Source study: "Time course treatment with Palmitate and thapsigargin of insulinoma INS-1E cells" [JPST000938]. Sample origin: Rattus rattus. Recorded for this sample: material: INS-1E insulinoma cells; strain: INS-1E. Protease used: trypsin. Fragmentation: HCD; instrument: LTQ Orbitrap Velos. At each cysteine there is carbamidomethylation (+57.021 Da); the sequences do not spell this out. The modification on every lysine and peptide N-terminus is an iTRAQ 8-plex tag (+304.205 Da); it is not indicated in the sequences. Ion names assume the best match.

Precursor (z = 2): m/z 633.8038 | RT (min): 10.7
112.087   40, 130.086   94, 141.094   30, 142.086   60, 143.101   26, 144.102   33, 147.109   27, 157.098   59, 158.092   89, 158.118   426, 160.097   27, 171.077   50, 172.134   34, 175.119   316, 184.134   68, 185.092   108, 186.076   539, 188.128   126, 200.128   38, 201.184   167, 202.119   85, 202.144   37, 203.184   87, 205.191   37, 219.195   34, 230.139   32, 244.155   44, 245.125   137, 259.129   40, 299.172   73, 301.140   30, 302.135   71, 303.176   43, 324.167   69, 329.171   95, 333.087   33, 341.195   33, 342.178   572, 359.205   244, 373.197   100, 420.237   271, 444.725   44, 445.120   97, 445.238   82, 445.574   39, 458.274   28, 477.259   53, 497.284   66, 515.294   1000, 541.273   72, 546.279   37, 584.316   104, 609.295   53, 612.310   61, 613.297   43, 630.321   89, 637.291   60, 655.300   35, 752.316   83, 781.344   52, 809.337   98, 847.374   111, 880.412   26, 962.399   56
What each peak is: y1 = 175.12; y3 = 359.21; y4 = 458.27; y5 = 515.29; y6 = 630.32; y8 = 847.37; b1 = 420.24; b2 = 477.26; b3 = 637.29; b4 = 752.32; b5 = 809.34; y1-NH3 = 158.09; y2-NH3 = 245.13; y3-H2O = 341.20; y3-NH3 = 342.18; y5-H2O = 497.28; y6-H2O = 612.31; y6-NH3 = 613.30; a3 = 609.30; a5 = 781.34; int. GV = 157.10; int. PS = 185.09; int. GCN(+0.98) = 333.09; imm. R-NH3 = 112.09
Leading candidate: DGCN(+0.98)GVPSR
Probability correct: 99%
PTMs: deamidation on N4
Calculated monoisotopic mass: 1265.5977 Da
Precursor mass error: -3.7 ppm
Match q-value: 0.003
Source protein: Zinc finger and BTB domain-containing protein 7A (Zbtb7a, Q9QZ48)
Residues the ladder does not order: P7-S8